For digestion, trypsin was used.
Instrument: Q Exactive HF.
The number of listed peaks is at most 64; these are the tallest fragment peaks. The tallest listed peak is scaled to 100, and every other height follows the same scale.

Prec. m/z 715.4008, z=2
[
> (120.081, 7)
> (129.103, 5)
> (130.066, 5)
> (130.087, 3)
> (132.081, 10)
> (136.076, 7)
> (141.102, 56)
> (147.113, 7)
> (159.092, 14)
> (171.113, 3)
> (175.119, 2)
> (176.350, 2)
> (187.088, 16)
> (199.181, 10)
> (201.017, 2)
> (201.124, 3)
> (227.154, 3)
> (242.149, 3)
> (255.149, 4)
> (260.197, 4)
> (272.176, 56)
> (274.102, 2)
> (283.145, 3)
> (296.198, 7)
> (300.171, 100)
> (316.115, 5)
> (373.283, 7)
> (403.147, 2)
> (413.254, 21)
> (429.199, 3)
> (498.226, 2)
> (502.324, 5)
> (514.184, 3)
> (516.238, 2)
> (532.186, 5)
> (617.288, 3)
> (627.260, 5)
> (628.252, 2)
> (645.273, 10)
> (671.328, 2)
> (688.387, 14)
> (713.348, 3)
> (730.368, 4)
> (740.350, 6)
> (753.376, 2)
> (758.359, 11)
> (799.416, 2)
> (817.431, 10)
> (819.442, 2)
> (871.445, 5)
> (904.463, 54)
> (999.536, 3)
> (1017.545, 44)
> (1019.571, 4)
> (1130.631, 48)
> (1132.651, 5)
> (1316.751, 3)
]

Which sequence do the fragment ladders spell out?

The neutral mass of the precursor (m/z 715.4008, 2+) is 1428.787 Da.

y series (read from the C-terminus; start 19.018, water plus a proton):
y1 147.113: +128.095 = K
y2 260.197: +113.084 = L/I
y3 373.283: +113.086 = L/I
y4 502.324: +129.041 = E
y ion 688.387: +186.063 = a gap that fits W, or A + D, or E + G (order open)
y ion 817.431: +129.044 = E
y ion 904.463: +87.032 = S
y ion 1017.545: +113.082 = L/I
y ion 1130.631: +113.086 = L/I
How far from the last y ion to MH+? 299.16 = a gap that fits L/I + W (order open)

Stepping through the b ions from the N-terminus, beginning from a proton (1.007):
b2 300.171: +299.164 = a gap that fits L/I + W (order open)
b3 413.254: +113.083 = L/I

Together the steps give [gap 299.164]LLSE[gap 186.063]ELLK, with each open stretch written as its mass. L is written for L/I.

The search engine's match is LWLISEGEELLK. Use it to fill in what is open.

The gap of 299.164 is LW, calculated 299.163.
The gap of 186.063 is GE, calculated 186.064.
The whole peptide comes to 1428.786 Da, against 1428.787 measured.

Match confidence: almost certain, 99%
Labelled peaks: [(129.103, "y1-H2O"), (130.087, "y1-NH3"), (147.113, "y1"), (159.092, "W immonium"), (201.124, "int(IS)"), (260.197, "y2"), (272.176, "a2"), (274.102, "int(SEG)"), (300.171, "b2"), (316.115, "int(EGE)"), (373.283, "y3"), (403.147, "int(SEGE)"), (413.254, "b3"), (429.199, "int(GEEL)"), (502.324, "y4"), (688.387, "y6"), (799.416, "y7-H2O"), (817.431, "y7"), (904.463, "y8"), (999.536, "y9-H2O"), (1017.545, "y9"), (1130.631, "y10")]